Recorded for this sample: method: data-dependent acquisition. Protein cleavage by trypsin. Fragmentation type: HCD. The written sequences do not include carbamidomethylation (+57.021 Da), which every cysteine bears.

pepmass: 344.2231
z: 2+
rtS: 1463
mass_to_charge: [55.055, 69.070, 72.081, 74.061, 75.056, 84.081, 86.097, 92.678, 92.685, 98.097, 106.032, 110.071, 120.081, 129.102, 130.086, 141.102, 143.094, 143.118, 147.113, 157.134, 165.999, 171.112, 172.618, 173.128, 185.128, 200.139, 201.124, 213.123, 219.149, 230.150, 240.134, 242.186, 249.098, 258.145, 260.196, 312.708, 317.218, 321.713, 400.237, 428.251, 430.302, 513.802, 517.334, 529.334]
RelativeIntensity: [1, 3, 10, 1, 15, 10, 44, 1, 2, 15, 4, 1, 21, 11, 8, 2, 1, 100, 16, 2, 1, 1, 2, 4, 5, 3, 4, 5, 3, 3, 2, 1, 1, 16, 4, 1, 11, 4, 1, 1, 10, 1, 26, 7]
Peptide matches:
1. AVSLGLK | 0.80
2. LGSVALK | 0.15
More than one peptide fits the precursor and some of the fragments.
Peak identities for the leading candidate:
147.113  y1+
260.196  y2+
317.218  y3+
430.302  y4+
517.334  y5+
171.112  b2+
258.145  b3+
428.251  b5+
129.102  y1-H2O+
130.086  y1-NH3+
242.186  y2-H2O+
240.134  b3-H2O+
143.118  a2+
230.150  a3+
173.128  internal-SL-CO
201.124  internal-SL
72.081  imm V
84.081  imm K-NH3
86.097  imm L/I